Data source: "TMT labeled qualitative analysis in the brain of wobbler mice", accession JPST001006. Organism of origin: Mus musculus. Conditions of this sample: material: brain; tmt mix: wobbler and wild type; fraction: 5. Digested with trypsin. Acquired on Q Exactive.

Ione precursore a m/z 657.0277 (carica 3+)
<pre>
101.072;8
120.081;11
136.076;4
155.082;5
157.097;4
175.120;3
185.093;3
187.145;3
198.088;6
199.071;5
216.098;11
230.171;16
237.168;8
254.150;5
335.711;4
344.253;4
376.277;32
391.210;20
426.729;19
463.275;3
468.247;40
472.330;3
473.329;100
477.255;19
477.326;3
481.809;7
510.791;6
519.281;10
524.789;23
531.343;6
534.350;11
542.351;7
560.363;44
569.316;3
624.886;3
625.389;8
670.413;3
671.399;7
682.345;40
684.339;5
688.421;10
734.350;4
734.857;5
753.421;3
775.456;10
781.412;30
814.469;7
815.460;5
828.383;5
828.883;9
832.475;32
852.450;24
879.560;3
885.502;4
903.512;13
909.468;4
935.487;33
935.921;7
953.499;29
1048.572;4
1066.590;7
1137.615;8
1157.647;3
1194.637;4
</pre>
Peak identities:
| m/z | ion |
|---|---|
| 101.072 | imm(Q) |
| 136.076 | imm(Y) |
| 157.097 | internal SP-28 |
| 185.093 | internal SP |
| 198.088 | internal SQ-18 |
| 216.098 | internal SQ |
| 230.171 | cleaved tag |
| 237.168 | y2^2 |
| 335.711 | y4-18^2 |
| 376.277 | y1 |
| 473.329 | y2 |
| 519.281 | b3 |
| 542.351 | y3-18 |
| 560.363 | y3 |
| 670.413 | y4-18 |
| 671.399 | y4-17 |
| 682.345 | b4 |
| 688.421 | y4 |
| 753.421 | a5 |
| 775.456 | y5 |
| 781.412 | b5 |
| 814.469 | y6-18 |
| 832.475 | y6 |
| 852.450 | b6 |
| 885.502 | y7-18 |
| 903.512 | y7 |
| 935.487 | b7-18 |
| 953.499 | b7 |
| 1048.572 | b8-18 |
| 1066.590 | b8 |
| 1137.615 | b9 |
| 1194.637 | b10 |
Candidates, best first: {"(tmt)-TGMYVATLAGSQSPK(tmt)": "99%"}
Modified residues: a TMT 6/10/11-plex tag on the N-terminus and a TMT 6/10/11-plex tag on K15
Chemical formula: C81[13C]8H147N19[15N]2O26S
Monoisotopic mass: 1968.0756 Da
Precursor error: -7.3 ppm
Intensity explained: 67%
Bond coverage: 12 of 14
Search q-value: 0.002
Protein: Sodium-dependent proline transporter (Slc6a7, Q6PGE7)
Location: 588-602
Protein's organism: Mus musculus
Observed mass: 1968.061 Da
Order taken from the database: T1-M3